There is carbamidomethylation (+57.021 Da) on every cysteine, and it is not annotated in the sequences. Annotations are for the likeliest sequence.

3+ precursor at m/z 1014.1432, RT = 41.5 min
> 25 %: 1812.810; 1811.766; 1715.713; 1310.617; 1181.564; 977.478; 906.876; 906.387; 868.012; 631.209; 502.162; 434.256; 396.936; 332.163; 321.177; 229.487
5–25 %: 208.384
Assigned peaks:
mz,ion
321.177,y3
332.163,b3
434.256,y4
502.162,internal-PDCE
906.387,y16++
977.478,y9
1181.564,y11
1310.617,y12
1811.766,y16
Sequence: LMSIELDSLNIPDCEEGFDAEVELSSK, fairly high
Modified residues: only the fixed ones
Calculated mass: 3039.3941 Da
Precursor error: +4.5 ppm
Intensity explained: 60%
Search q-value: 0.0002

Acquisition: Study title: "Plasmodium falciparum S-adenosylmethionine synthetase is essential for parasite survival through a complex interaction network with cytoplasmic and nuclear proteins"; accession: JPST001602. The sample: organism: Plasmodium falciparum; strain: NF54; extract: streptavidin pull-down of biotinylated proteins; method: nanoLC-MS/MS Orbitrap Exploris 480 DDA positive mode. The digest was prepared with trypsin. Precursors were fragmented using HCD.